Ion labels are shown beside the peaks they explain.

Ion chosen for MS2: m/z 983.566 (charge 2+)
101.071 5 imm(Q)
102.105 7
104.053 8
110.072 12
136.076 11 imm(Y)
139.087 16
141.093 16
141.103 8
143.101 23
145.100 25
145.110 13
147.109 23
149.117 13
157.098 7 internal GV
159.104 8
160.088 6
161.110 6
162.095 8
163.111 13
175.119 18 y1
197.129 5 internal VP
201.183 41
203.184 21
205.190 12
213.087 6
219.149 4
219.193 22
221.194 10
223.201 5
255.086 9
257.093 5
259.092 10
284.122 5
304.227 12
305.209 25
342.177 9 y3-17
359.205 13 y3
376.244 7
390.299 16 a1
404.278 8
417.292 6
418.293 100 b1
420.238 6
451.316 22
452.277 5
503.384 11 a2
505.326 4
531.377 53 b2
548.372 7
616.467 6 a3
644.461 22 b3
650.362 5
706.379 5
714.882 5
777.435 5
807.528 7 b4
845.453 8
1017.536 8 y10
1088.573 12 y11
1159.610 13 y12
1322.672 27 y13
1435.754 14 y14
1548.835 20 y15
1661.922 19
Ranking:
1) [iTRAQ8plex]-LLIYAASSLQSGVPSR [99%]
Mods: an iTRAQ 8-plex tag on the N-terminus; Theoretical neutral mass: 1965.1202 Da; Matched intensity: 43%; Order taken from the database: S7-V13, P14-S15

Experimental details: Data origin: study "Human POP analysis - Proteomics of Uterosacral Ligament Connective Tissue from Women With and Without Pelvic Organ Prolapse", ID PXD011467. The sample material stems from Homo sapiens. Sample conditions: material: uterosacral ligament connective tissue. For digestion, trypsin was used. The instrument in this experiment was Q Exactive.